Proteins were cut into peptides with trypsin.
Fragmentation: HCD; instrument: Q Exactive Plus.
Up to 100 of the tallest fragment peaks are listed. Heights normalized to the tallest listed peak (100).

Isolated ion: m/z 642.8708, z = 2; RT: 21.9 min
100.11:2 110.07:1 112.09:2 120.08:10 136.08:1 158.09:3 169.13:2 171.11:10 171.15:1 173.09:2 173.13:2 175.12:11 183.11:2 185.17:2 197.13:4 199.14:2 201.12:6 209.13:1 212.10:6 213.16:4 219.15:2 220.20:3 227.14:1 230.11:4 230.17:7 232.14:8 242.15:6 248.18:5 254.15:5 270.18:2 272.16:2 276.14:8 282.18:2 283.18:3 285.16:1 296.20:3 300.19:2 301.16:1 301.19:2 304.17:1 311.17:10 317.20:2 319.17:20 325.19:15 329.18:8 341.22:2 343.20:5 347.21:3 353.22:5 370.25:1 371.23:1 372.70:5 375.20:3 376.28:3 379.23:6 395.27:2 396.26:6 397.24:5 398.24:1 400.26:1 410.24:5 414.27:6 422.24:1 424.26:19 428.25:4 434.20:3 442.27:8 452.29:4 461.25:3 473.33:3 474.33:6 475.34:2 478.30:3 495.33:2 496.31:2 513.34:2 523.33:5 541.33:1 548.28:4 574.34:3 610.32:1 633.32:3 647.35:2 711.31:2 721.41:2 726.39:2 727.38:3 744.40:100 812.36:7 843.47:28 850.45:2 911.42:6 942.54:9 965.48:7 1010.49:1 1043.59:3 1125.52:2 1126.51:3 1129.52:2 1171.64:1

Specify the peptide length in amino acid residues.
The peptide has 14 residues.

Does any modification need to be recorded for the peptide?
No.

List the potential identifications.
  LGATVVPVSGGATR (very strong)

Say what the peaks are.
112.09 -> imm R-NH3, 158.09 -> y1-NH3, 169.13 -> internal VP-CO, 171.11 -> b2, 171.15 -> internal VV-CO, 173.09 -> internal AT, 173.13 -> internal TV-CO, 175.12 -> y1, 183.11 -> internal TV-H2O, 197.13 -> internal VP, 199.14 -> internal VV, 201.12 -> internal TV, 212.10 -> internal GAT-H2O, 230.11 -> internal GAT, 242.15 -> b3, 254.15 -> internal ATV-H2O, 272.16 -> internal ATV, 282.18 -> internal TVV-H2O, 296.20 -> internal VVP, 300.19 -> internal TVV, 325.19 -> b4-H2O, 329.18 -> internal GATV, 343.20 -> b4, 347.21 -> y3, 371.23 -> internal ATVV, 372.70 -> y8²⁺, 395.27 -> internal VVPV, 397.24 -> internal TVVP, 414.27 -> a5, 422.24 -> y9²⁺, 424.26 -> b5-H2O, 442.27 -> b5, 461.25 -> y5, 513.34 -> a6, 523.33 -> b6-H2O, 541.33 -> b6, 548.28 -> y6, 647.35 -> y7, 726.39 -> y8-H2O, 727.38 -> y8-NH3, 744.40 -> y8, 843.47 -> y9, 942.54 -> y10, 1043.59 -> y11, 1171.64 -> y13

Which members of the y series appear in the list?
y1, y3, y5, y6, y7, y8, y9, y10, y11 and y13.

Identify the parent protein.
Phenylacetate-coenzyme A ligase (E8L03_02535, A0ABX6NE47), residues 151 to 164; it is shared, with other genes numbering 1.